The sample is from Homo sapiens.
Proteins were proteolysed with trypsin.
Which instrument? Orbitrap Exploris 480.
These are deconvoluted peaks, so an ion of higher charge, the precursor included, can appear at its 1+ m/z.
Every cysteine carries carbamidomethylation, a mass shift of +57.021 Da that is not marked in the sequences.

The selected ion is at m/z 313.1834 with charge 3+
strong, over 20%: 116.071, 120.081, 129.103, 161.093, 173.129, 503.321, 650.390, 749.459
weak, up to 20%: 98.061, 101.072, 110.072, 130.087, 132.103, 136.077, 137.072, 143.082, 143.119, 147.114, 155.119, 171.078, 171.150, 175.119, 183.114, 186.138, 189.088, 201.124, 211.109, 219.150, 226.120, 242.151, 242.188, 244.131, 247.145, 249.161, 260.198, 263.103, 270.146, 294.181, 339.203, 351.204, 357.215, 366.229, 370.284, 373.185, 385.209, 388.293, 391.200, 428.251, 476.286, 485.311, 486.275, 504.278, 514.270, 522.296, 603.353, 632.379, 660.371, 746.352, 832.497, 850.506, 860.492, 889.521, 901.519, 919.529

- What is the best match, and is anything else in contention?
  STVFDKLK
How sure: 99%

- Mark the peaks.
  120.08: Imm-F
129.10: y1-H2O
130.09: y1-NH3
147.11: y1
161.09: a2
171.08: b2-H2O
173.13: internal-TV-CO
183.11: internal-TV-H2O
186.14: y3-NH3^2+
189.09: b2
201.12: internal-TV
219.15: internal-VF-CO
242.19: y2-H2O
244.13: internal-DK
247.15: internal-VF
260.20: y2
263.10: internal-FD
270.15: b3-H2O
357.22: internal-DKL
366.23: y6-H2O^2+
370.28: y3-H2O
388.29: y3
391.20: internal-FDK
485.31: y4-H2O
503.32: y4
632.38: y5-H2O
650.39: y5
749.46: y6
832.50: y7-H2O
850.51: y7

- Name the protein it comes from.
  Albumin (ALB, P02769, Bos taurus), residues 394 to 401.

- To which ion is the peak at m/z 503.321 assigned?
  The annotation at m/z 503.321 is y4, which stands for the last 4 residues (DKLK), charge 1+.

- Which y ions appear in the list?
  y1, y2, y3, y4, y5, y6 and y7.